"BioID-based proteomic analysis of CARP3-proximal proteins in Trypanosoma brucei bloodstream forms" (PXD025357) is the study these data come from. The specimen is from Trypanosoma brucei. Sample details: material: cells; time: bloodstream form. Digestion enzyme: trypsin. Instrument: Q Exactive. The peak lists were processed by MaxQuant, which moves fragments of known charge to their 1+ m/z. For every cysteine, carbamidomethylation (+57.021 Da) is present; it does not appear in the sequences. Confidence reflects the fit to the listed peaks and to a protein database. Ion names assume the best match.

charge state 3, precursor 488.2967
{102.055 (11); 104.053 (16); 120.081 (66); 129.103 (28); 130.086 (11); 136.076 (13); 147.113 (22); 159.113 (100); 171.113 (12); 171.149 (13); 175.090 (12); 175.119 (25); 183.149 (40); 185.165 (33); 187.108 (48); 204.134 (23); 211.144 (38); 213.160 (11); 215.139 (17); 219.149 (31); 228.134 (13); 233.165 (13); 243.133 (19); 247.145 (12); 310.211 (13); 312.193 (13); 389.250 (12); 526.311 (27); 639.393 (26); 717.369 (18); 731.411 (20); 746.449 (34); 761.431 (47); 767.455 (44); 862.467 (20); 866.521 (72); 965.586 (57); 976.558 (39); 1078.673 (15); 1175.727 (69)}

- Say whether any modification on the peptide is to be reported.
  Nope.

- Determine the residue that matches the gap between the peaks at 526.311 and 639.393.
  The step is 113.082; leucine or isoleucine (L/I) has residue mass 113.084 and matches it.

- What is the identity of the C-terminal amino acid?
  Arginine, R.

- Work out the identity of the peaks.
  y1 +R (175.119), y3 +TL (389.250), y4 +H (526.311), y5 +L (639.393), y6 +Q (767.455), y7 +V (866.521), y8 +V (965.586), y9 +L (1078.673), y10 +P (1175.727), b2 +SV (187.108), a2 (159.113), int. PL-CO (183.149), int. LV-CO (185.165), int. PL (211.144), int. LV (213.160), int. TL (215.139), int. VQ (228.134), int. PLV (310.211), int. TPL (312.193)

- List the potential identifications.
  SVTPLVVQLHTLR (prob. 0.99)

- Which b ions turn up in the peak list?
  b2.

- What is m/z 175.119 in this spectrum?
  You are looking at y1 at m/z 175.119, which corresponds to the last residue (R), charge 1+.